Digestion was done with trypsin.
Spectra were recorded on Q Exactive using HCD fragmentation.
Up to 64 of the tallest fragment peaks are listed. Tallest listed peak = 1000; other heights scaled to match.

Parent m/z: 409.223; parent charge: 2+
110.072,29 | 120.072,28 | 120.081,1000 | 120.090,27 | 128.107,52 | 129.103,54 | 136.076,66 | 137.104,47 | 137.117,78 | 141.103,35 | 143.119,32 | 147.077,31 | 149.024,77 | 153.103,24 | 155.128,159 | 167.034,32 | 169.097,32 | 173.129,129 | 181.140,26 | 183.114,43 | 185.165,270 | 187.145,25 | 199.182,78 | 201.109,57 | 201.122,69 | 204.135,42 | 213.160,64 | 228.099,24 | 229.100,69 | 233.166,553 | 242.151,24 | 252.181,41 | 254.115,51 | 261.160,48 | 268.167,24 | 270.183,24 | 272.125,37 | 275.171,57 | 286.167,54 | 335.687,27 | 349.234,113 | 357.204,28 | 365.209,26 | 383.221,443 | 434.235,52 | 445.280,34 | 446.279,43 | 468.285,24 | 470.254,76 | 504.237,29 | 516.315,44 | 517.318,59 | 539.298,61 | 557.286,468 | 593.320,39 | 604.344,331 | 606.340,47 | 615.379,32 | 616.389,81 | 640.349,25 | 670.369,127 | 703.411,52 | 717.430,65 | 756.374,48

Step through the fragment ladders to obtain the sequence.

The precursor has m/z 409.223 and charge 2+, which gives a neutral mass of 816.431 Da.

From a start of water plus a proton (19.018), the y ions read from the C-terminal end:
y1 155.128: +136.110 = K(+8.01)
y2 286.167: +131.039 = M
y3 383.221: +97.054 = P
y4 470.254: +87.033 = S
y5 557.286: +87.032 = S
y6 670.369: +113.083 = L/I
Last y ion to whole peptide (MH+): 147.07 = F

The spectrum is assigned to FISSPMK(+8), calculated mass 816.430 Da. The steps do not tell L from I, so the letters chosen there are not shown by the ladders.

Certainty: 0.99
Peak annotations: 120.08: F immonium, 137.12: y1-H2O, 155.13: y1, 173.13: internal IS-CO, 183.11: internal IS-H2O, 201.12: internal IS, 229.10: internal PM, 233.17: a2, 254.12: internal SSP-H2O, 261.16: b2, 272.13: internal SSP, 286.17: y2, 335.69: y6²⁺, 365.21: y3-H2O, 383.22: y3, 470.25: y4, 557.29: y5, 670.37: y6